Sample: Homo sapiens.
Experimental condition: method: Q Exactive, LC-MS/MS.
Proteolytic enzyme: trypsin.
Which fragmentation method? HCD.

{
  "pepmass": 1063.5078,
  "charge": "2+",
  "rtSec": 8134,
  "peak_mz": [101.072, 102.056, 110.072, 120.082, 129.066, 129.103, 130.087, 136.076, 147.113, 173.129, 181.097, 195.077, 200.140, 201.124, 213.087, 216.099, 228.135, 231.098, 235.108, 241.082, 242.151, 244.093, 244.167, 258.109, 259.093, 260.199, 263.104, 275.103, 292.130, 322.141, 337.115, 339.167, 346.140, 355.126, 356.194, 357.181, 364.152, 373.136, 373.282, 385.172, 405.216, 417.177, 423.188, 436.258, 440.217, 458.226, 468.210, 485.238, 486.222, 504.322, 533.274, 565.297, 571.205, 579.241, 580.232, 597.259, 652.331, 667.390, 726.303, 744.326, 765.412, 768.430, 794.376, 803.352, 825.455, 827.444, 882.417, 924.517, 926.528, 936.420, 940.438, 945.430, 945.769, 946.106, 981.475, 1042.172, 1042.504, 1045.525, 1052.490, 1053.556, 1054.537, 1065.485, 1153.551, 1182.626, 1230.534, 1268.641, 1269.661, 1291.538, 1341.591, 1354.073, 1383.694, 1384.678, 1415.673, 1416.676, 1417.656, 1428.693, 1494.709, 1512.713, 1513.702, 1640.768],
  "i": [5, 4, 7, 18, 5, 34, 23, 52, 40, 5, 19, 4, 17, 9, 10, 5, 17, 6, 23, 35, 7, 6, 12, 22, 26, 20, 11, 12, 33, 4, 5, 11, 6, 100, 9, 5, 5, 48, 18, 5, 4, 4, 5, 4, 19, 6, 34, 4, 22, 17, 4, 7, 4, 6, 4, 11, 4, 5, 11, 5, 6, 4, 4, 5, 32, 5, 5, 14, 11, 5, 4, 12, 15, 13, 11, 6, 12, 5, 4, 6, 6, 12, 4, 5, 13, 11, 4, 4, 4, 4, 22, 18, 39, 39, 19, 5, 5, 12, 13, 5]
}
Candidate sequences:
  EENLQENSQ[+0.9840]EVGTYMLLK - 70%
  EENLQEN[+0.9840]SQEVGTYMLLK - 30%
Protein match: Alanine--glyoxylate aminotransferase 2, mitochondrial (AGXT2, Q9BYV1); Location: 400-417
Interpreted peaks, taking the likeliest candidate: 101.072 = imm(Q); 102.056 = a1+; 129.103 = y1-H2O+; 130.087 = y1-NH3+; 136.076 = imm(Y); 147.113 = y1+; 200.140 = internal NL-CO; 216.099 = internal EN-CO; 228.135 = internal NL; 231.098 = a2+; 241.082 = b2-H2O+; 242.151 = internal LQ; 244.093 = internal EN; 258.109 = internal QE; 259.093 = b2+; 260.199 = y2+; 322.141 = internal GTY; 355.126 = b3-H2O+; 356.194 = internal NLQ; 373.136 = b3+; 373.282 = y3+; 458.226 = a4+; 468.210 = b4-H2O+; 485.238 = internal ENLQ; 486.222 = b4+; 504.322 = y4+; 597.259 = b5-NH3+; 667.390 = y5+; 726.303 = b6-NH3+; 768.430 = y6+; 825.455 = y7+; 924.517 = y8+; 1053.556 = y9+; 1182.626 = y10+; 1269.661 = y11+; 1383.694 = y12+; 1494.709 = y13-H2O+; 1512.713 = y13+; 1640.768 = y14+